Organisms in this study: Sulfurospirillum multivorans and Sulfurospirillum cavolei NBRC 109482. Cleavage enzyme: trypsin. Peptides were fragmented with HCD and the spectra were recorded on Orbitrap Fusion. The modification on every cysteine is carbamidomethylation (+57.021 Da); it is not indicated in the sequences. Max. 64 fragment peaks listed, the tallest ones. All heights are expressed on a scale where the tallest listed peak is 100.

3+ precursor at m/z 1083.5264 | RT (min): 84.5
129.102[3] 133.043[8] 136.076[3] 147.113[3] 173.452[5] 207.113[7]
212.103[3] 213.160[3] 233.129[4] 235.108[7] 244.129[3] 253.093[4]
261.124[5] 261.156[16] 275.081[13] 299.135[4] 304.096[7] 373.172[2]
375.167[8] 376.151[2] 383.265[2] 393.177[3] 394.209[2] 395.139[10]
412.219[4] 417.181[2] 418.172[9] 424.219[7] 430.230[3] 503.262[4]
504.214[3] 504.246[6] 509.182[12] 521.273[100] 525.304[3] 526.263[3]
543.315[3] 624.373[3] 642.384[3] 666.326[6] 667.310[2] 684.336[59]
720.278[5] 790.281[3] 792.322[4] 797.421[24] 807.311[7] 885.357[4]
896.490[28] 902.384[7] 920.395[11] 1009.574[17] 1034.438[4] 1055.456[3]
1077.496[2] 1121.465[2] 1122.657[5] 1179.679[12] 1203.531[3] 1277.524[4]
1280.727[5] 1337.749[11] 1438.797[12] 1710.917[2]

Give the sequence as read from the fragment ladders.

The neutral mass calculated from the precursor m/z 1083.5264 and charge 3+ is 3247.557 Da.

From a start of water plus a proton (19.018), the y ions read from the C-terminal end:
y1 147.113: +128.095 = K
y2 261.156: +114.043 = N
y3 424.219: +163.063 = Y
y4 521.273: +97.054 = P
y5 684.336: +163.063 = Y
y6 797.421: +113.085 = L/I
y7 896.490: +99.069 = V
y8 1009.574: +113.084 = L/I
y9 1122.657: +113.083 = L/I
y10 1179.679: +57.022 = G
y11 1280.727: +101.048 = T
y12 1337.749: +57.022 = G
y13 1438.797: +101.048 = T
From the final y ion to the full peptide (MH+): 1809.77 = an open gap

b-ion ladder, read starting at the N-terminus, from a single proton (1.007):
b2 235.108: +234.101 = a mass that would fit A + Y, or F + S, or H + P
b3 395.139: +160.031 = C(+57.02)
b4 509.182: +114.043 = N
b6 720.278: +211.096 = a mass that would fit N + P
b7 807.311: +87.033 = S
b8 920.395: +113.084 = L/I
b9 1034.438: +114.043 = N
b10 1121.465: +87.027 = S

Between the cleavages of b 1121.465 and y 1438.797, by the precursor mass: 689.31 = an open gap

Together the steps give (234.101 Da)CN(211.096 Da)SLNS(689.31 Da)TGTGLLVLYPYNK, with each open stretch written as its mass. I and L are not distinguished.

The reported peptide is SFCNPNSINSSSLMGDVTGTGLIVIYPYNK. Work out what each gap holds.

The gap of 234.101 is SF, calculated 234.100.
The gap of 211.096 is PN, calculated 211.096.
The gap of 689.31 is SSLMGDV, calculated 689.305.
Peptide mass: 3247.553 Da (calculated).

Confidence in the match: firm
Peak annotations: y1-H2O (129.102), C(cam) immonium (133.043), Y immonium (136.076), y1 (147.113), a2 (207.113), NP internal (212.103), IV internal (213.160), YP-CO internal (233.129), b2 (235.108), y2-NH3 (244.129), YP internal (261.124), y2 (261.156), CN internal (275.081), PNS internal (299.135), MGD internal (304.096), GDVT internal (373.172), PYN internal (375.167), GLIV internal (383.265), b3 (395.139), PNSI internal (412.219), LMGD internal (417.181), y3 (424.219), y4-H2O (503.262), y4-NH3 (504.246), b4 (509.182), y4 (521.273), PNSIN internal (526.263), y5-NH3 (667.310), y5 (684.336), b6 (720.278), b7-NH3 (790.281), y6 (797.421), b7 (807.311), y7 (896.490), b8-H2O (902.384), b8 (920.395), y8 (1009.574), b9 (1034.438), b10 (1121.465), y9 (1122.657), y10 (1179.679), b12-H2O (1277.524), y11 (1280.727), y12 (1337.749), y13 (1438.797)